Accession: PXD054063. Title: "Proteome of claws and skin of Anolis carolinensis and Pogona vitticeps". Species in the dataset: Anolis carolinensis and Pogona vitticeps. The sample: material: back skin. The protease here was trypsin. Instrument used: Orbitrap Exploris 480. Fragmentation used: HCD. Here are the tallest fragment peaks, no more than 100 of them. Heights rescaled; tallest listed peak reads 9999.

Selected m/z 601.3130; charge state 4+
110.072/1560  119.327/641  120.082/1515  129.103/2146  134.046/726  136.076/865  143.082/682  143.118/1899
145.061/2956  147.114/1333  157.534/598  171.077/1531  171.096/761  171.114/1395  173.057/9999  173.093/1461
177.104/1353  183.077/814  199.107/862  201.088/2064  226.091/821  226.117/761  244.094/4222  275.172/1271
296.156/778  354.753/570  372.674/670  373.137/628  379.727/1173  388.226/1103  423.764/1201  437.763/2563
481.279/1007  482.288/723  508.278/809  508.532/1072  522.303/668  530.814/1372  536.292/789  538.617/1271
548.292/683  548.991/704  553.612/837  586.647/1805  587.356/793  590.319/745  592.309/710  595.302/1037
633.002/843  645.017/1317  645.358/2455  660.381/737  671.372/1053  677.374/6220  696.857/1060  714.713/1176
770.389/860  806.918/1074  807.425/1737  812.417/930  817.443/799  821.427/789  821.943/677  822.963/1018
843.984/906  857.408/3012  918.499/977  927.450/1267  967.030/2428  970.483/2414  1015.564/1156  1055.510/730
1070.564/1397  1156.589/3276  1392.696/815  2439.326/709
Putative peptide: [Carbamyl]-EAEPPTTIKHVSVLSDEHLEK (85%)
Molecular formula: C104H168N28O37
Mass error: +4.3 ppm
Explained intensity: 51%
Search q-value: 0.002
Order taken from the database: I8-K9, H10-V11, S12-V13, S15-E20
Peak assignments: 110.072: imm. H, 129.103: y1-H2O, 145.061: a1, 147.114: y1, 171.114: int PT-CO, 173.057: b1, 173.093: int AE-CO, 183.077: int AE-H2O, 199.107: int PT, 201.088: int AE, 244.094: b2, 373.137: b3, 508.278: y4-H2O, 645.017: y17^3+, 677.374: y18^3+, 696.857: y12^2+, 817.443: y14^2+, 857.408: y7, 918.499: y16^2+, 967.030: y17^2+, 970.483: y8, 1015.564: y18^2+, 1055.510: b19-NH3^2+, 1156.589: y10, 1392.696: y12